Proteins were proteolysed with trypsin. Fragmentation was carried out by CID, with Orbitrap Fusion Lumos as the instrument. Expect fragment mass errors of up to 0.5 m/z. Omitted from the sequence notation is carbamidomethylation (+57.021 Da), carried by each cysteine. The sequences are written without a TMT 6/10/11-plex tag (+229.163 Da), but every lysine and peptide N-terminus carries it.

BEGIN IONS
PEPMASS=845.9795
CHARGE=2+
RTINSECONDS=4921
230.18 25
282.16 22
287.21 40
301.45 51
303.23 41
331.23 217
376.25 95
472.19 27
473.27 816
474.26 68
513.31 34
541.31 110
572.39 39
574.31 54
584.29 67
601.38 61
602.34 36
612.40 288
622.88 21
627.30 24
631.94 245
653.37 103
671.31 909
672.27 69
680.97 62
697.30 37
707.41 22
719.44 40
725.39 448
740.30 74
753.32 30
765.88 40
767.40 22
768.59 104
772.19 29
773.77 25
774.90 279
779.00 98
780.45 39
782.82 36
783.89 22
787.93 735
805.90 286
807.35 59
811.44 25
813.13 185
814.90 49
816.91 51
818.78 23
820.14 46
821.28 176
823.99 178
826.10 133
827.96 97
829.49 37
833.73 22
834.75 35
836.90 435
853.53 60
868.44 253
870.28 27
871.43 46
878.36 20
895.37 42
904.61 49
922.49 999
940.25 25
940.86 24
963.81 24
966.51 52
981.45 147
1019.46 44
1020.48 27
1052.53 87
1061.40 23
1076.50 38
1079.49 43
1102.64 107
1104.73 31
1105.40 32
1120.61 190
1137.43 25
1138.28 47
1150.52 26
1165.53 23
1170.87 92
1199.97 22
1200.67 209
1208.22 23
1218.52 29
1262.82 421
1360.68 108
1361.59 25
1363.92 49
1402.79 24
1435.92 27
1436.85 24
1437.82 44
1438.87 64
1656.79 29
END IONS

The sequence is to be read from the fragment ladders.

Precursor at m/z 845.9795 and 2+, hence neutral mass 1689.944 Da.

In the y series, reading runs from the C-terminus and begins at water plus a proton (19.018):
y1 376.25: +357.23 = K(+229.16)
y2 473.27: +97.02 = P
y3 574.31: +101.04 = T
y4 671.31: +97.00 = P
y6 895.37: +224.06 = possibly H + S
y7 966.51: +71.14 = A
y8 1079.49: +112.98 = L/I
y9 1150.52: +71.03 = A
y11 1360.68: +210.16 = possibly L/I + P
Going from the last y ion to the whole peptide (MH+): 330.27 = T with the terminal +229.16

From the N-terminus, the b series, with one proton (1.007) as its origin:
b1 331.23: +330.22 = T with the terminal +229.16
b3 541.31: +210.08 = possibly L/I + P
b4 612.40: +71.09 = A
b5 725.39: +112.99 = L/I
b 853.53: +128.14 = possibly Q, or A + G
b 1020.48: +166.95 = a gap, not read here
b 1218.52: +198.04 = possibly P + T, or V + V
Mass difference, last b ion to MH+ minus H2O: 454.42 = possibly K(+229.16) + P

From b 853.53, y 895.37 and the neutral mass: 56.94 = G

These steps get as far as T<gap 210.08>ALAG<gap 166.95>PTPK, leaving the gaps open. L is written for L/I.

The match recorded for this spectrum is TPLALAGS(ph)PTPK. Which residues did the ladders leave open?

210.08 = PL (calculated 210.137)
166.95 = S(ph) (calculated 166.998)
The peptide's calculated mass is 1689.947 Da.

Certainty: firm, 99%
Fragment assignments:
y1 376.25
y2 473.27
y3 574.31
y4 671.31
y6 895.37
y7 966.51
y8 1079.49
y9 1150.52
y11 1360.68
b1 331.23
b3 541.31
b4 612.40
b5 725.39
b7 853.53
b8 1020.48
b10 1218.52
y4-H2O 653.37
y5-H3PO4 740.30
y5-NH3 821.28
y6-NH3 878.36
y7-H3PO4 868.44
y8-H3PO4 981.45
y9-H3PO4 1052.53
y11-H3PO4 1262.82
y11-H3PO4 2+ 631.94
b5-H2O 707.41
b8-H3PO4 922.49
b9-H3PO4 1019.46
b10-H3PO4 1120.61
b10-H2O 1200.67
a1 303.23
a3 513.31
a4 584.29
p-H2O 2+ 836.90
y2 13C 474.26
y4 13C 672.27
y11 13C 1361.59